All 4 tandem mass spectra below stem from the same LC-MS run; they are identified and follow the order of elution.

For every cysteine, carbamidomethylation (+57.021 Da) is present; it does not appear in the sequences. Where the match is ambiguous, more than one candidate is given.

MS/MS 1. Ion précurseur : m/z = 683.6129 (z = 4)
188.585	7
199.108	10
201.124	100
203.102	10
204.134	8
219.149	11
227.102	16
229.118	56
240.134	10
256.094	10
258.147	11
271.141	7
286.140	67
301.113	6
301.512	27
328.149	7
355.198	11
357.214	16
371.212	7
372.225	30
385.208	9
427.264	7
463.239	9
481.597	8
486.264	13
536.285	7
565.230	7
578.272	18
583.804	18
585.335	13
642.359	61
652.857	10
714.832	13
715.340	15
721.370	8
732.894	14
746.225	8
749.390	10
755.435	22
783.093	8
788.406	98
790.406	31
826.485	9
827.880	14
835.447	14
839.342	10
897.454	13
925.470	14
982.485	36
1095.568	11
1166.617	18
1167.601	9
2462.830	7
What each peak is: 578.27 y6, 788.41 y8, 925.47 y9, 463.24 y9++, 982.49 y10, 1095.57 y11, 1166.62 y12, 583.80 y12++, 732.89 y16++, 790.41 y17++, 749.39 y23+++, 783.09 y24+++, 229.12 b2, 286.14 b3, 385.21 b4, 486.26 b5, 201.12 a2, 258.15 a3, 357.21 a4, 199.11 TP internal, 227.10 PE internal, 301.11 N[+0.9840]GGA internal, 328.15 TPE internal, 355.20 PEK internal
Possible identities:
  DLGVTPEKVNVN[+0.9840]GGAIALGHPIGMSGAR (strong, 90%)

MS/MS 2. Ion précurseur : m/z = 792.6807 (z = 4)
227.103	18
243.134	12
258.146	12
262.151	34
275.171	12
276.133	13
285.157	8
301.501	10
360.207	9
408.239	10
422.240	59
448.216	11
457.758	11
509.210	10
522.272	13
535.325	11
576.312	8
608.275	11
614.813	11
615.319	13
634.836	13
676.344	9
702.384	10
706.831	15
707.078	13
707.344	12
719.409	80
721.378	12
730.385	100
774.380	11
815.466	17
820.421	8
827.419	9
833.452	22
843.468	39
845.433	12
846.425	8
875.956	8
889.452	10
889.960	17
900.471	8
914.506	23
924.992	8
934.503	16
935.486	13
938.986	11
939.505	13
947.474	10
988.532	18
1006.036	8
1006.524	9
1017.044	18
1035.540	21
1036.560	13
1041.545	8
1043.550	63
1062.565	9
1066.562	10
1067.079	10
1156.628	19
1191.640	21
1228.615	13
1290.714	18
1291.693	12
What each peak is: 275.17 y2, 422.24 y3, 535.33 y4, 719.41 y6, 360.21 y6++, 833.45 y7, 934.50 y8, 1035.54 y9, 1191.64 y11, 1290.71 y12, 1006.04 y18++, 1062.57 y19++, 730.39 b7, 843.47 b8, 914.51 b9, 457.76 b9++, 1043.55 b10, 522.27 b10++, 1156.63 b11, 889.45 b16++, 938.99 b17++, 988.53 b18++, 1017.04 b19++, 1066.56 b20++, 258.15 y2-NH3, 702.38 y6-NH3, 243.13 EL internal, 276.13 FQ internal, 285.16 GNL internal, 509.21 DQQH internal, 889.96 b16++ isotope
Possible identities:
  TRITSGNLAELIDQQHVVGVTTNPSIFQK picked at isotope +1 (very strong, 99%)

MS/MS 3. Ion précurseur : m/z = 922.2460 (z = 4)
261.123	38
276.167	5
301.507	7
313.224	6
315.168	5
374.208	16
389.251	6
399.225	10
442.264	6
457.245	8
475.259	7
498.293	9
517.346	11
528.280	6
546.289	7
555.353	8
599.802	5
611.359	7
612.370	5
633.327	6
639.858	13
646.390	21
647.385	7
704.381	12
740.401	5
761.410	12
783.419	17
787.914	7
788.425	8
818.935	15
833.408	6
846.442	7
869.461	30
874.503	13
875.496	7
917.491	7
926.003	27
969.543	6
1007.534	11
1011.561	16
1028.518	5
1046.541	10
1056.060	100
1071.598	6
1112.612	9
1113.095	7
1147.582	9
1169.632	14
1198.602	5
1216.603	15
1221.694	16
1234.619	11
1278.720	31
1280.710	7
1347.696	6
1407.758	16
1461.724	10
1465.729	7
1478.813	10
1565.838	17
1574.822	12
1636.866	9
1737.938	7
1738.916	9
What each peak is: 276.17 y2, 389.25 y3, 517.35 y4, 646.39 y5, 761.41 y6, 874.50 y7, 1011.56 y8, 1221.69 y10, 611.36 y10++, 1278.72 y11, 639.86 y11++, 1407.76 y12, 704.38 y12++, 1478.81 y13, 1565.84 y14, 783.42 y14++, 1636.87 y15, 818.94 y15++, 546.29 y15+++, 1737.94 y16, 869.46 y16++, 926.00 y17++, 1007.53 y18++, 1056.06 y19++, 1112.61 y20++, 1169.63 y21++, 313.22 b3, 442.26 b4, 555.35 b5, 917.49 b9, 1046.54 b10, 1147.58 b11, 1234.62 b12, 1347.70 b13, 1461.72 b14, 1574.82 b15, 787.91 b15++, 1028.52 b10-H2O, 1216.60 b12-H2O, 261.12 PY internal, 315.17 SIN internal, 374.21 LPY internal, 475.26 PYIT internal, 633.33 PYITAS internal
Possible identities:
  AKIELSSSTETSINLPYITASAEGPLHLDEKLTR picked at isotope +1 (very strong, 99%)

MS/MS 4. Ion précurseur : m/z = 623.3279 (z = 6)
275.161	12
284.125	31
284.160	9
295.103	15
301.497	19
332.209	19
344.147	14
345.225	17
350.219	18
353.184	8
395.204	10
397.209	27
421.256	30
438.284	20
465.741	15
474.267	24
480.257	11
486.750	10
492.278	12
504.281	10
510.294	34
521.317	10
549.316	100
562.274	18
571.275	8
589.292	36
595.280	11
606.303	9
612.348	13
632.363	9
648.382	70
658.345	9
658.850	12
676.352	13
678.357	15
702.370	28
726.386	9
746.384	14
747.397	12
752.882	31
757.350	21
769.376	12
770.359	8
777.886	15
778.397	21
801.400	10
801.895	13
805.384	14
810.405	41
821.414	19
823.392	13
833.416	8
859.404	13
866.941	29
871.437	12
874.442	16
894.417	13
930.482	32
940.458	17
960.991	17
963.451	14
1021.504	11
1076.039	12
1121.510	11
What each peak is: 504.28 y5, 632.36 y6, 747.40 y7, 658.85 y13++, 702.37 y14++, 752.88 y15++, 810.41 y16++, 866.94 y17++, 960.99 y19++, 350.22 b3, 421.26 b4, 549.32 b5, 275.16 b5++, 648.38 b6, 486.75 y10-H2O++, 801.40 y16-H2O++, 801.90 y16-NH3++, 332.21 b3-H2O, 676.35 b13-H2O++, 521.32 a5, 344.15 IDD internal
Possible identities:
  HIVAQVIDDIAGHTLASASTLDTSIRGGEGDKSAQAK picked at isotope +2 (strong, 90%)

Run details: This sample is of Streptomyces peucetius subsp. caesius origin. The industrial Streptomyces peucetius strain G001 was engineered with aclarubicin and rhodomycin pathway genes and a dnrS deletion to produce N,N-dimethylated anthracyclines. Label-free quantitative proteomics of the engineered strain MAG304, grown in E1 medium and harvested after 2, 3 or 4 days, was used to check whether the P450 DoxA is abundant enough. Proteins were digested with trypsin. Tandem mass spectra were obtained on Q Exactive HF by means of HCD fragmentation.